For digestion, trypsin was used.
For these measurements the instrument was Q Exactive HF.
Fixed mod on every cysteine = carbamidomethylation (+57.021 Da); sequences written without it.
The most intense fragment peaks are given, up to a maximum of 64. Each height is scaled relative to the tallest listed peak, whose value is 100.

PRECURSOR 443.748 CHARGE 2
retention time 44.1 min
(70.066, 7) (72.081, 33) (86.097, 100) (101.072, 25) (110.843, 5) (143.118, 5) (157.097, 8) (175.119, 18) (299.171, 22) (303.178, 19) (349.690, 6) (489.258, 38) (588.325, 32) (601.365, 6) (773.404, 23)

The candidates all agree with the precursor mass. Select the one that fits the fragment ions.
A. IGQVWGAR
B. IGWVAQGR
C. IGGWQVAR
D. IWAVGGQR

IGQVWGAR, listed as A. Matched fragment ions of the b and y series: 6 for A, 2 for B, 2 for C and 3 for D.

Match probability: 99%
Peak assignments: imm. V (72.081); imm. L/I (86.097); imm. Q (101.072); a2+ (143.118); y1+ (175.119); b3+ (299.171); y3+ (303.178); y4+ (489.258); y5+ (588.325); y7+ (773.404)